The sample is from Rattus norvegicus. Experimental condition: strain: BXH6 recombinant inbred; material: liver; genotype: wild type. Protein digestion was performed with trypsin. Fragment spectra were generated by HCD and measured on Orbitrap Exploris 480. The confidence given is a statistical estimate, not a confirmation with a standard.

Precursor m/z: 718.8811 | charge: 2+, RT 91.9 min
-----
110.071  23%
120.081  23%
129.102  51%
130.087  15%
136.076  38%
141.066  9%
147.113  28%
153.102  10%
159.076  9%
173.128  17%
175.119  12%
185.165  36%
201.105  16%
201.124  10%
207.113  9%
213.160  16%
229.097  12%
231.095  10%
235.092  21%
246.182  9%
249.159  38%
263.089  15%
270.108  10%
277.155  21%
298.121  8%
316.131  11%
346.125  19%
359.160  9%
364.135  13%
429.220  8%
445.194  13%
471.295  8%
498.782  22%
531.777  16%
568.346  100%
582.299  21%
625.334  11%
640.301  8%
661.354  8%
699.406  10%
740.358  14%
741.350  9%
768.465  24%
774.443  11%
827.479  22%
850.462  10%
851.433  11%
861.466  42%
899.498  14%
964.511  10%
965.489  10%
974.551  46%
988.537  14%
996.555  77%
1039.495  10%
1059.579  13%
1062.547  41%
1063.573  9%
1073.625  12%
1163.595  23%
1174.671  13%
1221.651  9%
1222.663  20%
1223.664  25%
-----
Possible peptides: {"C[Methylthio]LTVLSLQESGLK": "99%"}
Modifications: methylthio (MMTS) blocking on C1 | Calculated mass: 1435.7415 Da | Precursor mass error: +4.3 ppm | Intensity explained: 25% | Bond coverage: 7 of 12 | Measured neutral mass: 1435.748 Da | Stretches of unproven order: C1-L2, Q8-L12
Annotation:
-----
110.071  23% = unknown
120.081  23% = unknown
129.102  51% = y1-H2O
130.087  15% = y1-NH3
136.076  38% = unknown
141.066  9% = unknown
147.113  28% = y1
153.102  10% = unknown
159.076  9% = unknown
173.128  17% = unknown
175.119  12% = unknown
185.165  36% = unknown
201.105  16% = unknown
201.124  10% = unknown
207.113  9% = unknown
213.160  16% = unknown
229.097  12% = unknown
231.095  10% = unknown
235.092  21% = a2
246.182  9% = unknown
249.159  38% = unknown
263.089  15% = b2
270.108  10% = unknown
277.155  21% = unknown
298.121  8% = unknown
316.131  11% = unknown
346.125  19% = b3-H2O
359.160  9% = unknown
364.135  13% = b3
429.220  8% = unknown
445.194  13% = b4-H2O
471.295  8% = unknown
498.782  22% = unknown
531.777  16% = unknown
568.346  100% = unknown
582.299  21% = unknown
625.334  11% = unknown
640.301  8% = unknown
661.354  8% = y6
699.406  10% = unknown
740.358  14% = unknown
741.350  9% = unknown
768.465  24% = unknown
774.443  11% = y7
827.479  22% = unknown
850.462  10% = unknown
851.433  11% = unknown
861.466  42% = y8
899.498  14% = unknown
964.511  10% = unknown
965.489  10% = unknown
974.551  46% = y9
988.537  14% = unknown
996.555  77% = unknown
1039.495  10% = unknown
1059.579  13% = unknown
1062.547  41% = unknown
1063.573  9% = unknown
1073.625  12% = y10
1163.595  23% = unknown
1174.671  13% = y11
1221.651  9% = unknown
1222.663  20% = unknown
1223.664  25% = unknown
-----